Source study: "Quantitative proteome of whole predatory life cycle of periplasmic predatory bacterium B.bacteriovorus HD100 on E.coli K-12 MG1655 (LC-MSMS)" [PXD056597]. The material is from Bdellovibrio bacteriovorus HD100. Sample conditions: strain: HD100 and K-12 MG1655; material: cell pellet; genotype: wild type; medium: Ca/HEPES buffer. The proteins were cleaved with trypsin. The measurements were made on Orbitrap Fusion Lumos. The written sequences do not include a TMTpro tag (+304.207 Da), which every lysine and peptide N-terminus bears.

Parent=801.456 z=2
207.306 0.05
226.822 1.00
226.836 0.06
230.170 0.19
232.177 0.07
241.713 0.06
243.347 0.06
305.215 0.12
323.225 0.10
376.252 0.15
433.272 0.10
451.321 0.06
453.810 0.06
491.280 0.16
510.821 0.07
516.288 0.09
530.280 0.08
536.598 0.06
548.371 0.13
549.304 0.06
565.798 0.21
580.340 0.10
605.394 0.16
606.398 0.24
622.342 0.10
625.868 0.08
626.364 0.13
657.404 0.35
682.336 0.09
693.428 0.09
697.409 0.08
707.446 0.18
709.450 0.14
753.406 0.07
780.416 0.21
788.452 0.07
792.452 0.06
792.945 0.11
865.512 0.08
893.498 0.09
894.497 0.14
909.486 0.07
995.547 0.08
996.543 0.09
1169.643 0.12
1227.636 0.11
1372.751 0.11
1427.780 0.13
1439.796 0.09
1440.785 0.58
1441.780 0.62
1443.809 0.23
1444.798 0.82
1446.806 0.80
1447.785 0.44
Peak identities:
657.404 y6
565.798 b7^2
1427.780 b10
1169.643 y10
305.215 tag ion
792.945 parent-NH3^2
580.340 b2
622.342 b8^2
433.272 b1
693.428 b3
530.280 b6^2
909.486 y8
792.452 parent-H2O^2
Proposed peptide: QFIHDNALLAR - 99%
Modified residues: only the fixed ones | Theoretical neutral mass: 1600.9010 Da | Intensity explained: 17% | Backbone bonds with an ion: 8 of 10 | Organism: Bdellovibrio bacteriovorus | Measured neutral mass: 1600.897 Da | Residues the ladder does not order: H4-D5, L9-A10